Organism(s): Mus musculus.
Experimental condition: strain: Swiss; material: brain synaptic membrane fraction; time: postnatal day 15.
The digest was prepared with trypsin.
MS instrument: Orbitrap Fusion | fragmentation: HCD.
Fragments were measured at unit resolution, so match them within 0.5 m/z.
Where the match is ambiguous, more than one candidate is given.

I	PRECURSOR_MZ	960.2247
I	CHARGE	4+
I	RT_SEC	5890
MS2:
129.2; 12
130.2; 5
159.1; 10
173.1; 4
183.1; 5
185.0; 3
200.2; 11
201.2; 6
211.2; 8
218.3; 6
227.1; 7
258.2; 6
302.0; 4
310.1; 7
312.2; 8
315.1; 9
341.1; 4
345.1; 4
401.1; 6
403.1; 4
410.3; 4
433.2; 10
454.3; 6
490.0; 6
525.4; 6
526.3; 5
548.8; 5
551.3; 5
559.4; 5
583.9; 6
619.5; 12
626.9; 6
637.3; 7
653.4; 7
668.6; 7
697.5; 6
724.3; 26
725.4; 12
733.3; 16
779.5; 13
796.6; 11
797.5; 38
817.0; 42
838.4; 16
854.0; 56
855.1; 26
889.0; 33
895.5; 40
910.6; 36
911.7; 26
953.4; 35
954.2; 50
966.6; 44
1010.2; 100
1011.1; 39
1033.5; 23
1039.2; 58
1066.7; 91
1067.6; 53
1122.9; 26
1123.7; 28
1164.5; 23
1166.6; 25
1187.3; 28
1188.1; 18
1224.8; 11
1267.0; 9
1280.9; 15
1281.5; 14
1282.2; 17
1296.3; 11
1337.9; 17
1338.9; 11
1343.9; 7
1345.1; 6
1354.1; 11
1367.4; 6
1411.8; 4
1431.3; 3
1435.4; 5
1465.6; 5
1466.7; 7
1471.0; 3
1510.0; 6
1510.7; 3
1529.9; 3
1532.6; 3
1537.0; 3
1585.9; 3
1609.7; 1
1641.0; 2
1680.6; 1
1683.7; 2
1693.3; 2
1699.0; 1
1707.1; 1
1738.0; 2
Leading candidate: AKDPPQSPPDSESEQLLLETERLLGEASSNWSQAK
Confidence: 0.99
Modifications: none | Molecular formula: C164H261N45O61 | Calculated mass: 3836.8705 Da | Error: -0.2 ppm | Cleavages seen: 21 of 34 | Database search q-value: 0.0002 | Neutral mass: 3836.870 Da
Ions assigned:
  1010.2 y18^2
  1066.7 y19^2
  1039.2 y28^3
  854.0 b16^2
  817.0 b22^3
  797.5 b15^2
  910.6 b17^2
  953.4 y17^2
  889.0 y16^2
  1187.3 y21^2
  724.3 b7
  1122.9 y20^2
  1033.5 b10
  1164.5 y11
  1337.9 b24^2
  838.4 y15^2
  733.3 y6
  1281.5 b23^2
  725.4 b7 iso1
  129.2 y1-H2O
  619.5 y5
  1224.8 b22^2
  200.2 b2
  159.1 W immonium
  433.2 y4
  315.1 b3
  637.3 b6
  1510.0 b28^2
  454.3 y8^2
  218.3 y2
  1465.6 b14
  183.1 b2-NH3
  1529.9 y14-NH3